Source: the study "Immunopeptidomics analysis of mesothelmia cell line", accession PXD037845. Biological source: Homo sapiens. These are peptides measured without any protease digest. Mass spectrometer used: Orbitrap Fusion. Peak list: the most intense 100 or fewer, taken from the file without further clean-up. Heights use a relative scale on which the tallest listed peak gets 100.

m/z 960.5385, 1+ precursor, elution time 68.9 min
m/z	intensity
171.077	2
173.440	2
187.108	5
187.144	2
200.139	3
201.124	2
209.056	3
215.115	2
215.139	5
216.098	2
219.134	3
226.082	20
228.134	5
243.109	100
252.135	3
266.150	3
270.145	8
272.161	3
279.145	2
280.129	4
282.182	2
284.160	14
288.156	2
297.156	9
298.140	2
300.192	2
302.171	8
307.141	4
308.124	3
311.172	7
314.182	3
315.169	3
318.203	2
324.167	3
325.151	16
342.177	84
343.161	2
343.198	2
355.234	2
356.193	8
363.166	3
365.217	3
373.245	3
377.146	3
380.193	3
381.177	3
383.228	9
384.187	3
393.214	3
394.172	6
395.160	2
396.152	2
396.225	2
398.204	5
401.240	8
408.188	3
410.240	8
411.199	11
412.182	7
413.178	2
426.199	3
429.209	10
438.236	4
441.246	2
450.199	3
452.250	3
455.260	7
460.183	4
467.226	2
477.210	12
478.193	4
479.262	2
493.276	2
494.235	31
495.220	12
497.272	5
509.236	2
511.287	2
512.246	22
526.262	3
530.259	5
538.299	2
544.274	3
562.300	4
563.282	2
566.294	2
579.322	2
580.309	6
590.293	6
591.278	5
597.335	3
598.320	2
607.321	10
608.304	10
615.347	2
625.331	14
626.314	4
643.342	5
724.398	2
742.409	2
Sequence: NQVSTIVSL
Estimated confidence: near certain, 99%
Molecular formula: C41H73N11O15; Calculated mass: 959.5288 Da; Share of listed intensity explained: 53%; Order taken from the database: N1-Q2, S8-L9
Annotated peaks:
internal-VS: 187.108
internal-TI-28: 187.144
internal-QV-28: 200.139
y2-18: 201.124
a2: 215.115
internal-TI: 215.139
y2: 219.134
internal-QV: 228.134
b2: 243.109
internal-VST-18: 270.145
internal-STI-18: 284.160
internal-VST: 288.156
internal-QVS-18: 297.156
y3-18: 300.192
internal-STI: 302.171
a3: 314.182
internal-QVS: 315.169
y3: 318.203
b3: 342.177
internal-VSTI: 401.240
b4-18: 411.199
b4-17: 412.182
b4: 429.209
b5-18: 512.246
b5: 530.259
a6: 615.347
b6-18: 625.331
b6-17: 626.314
b6: 643.342
b7-18: 724.398
b7: 742.409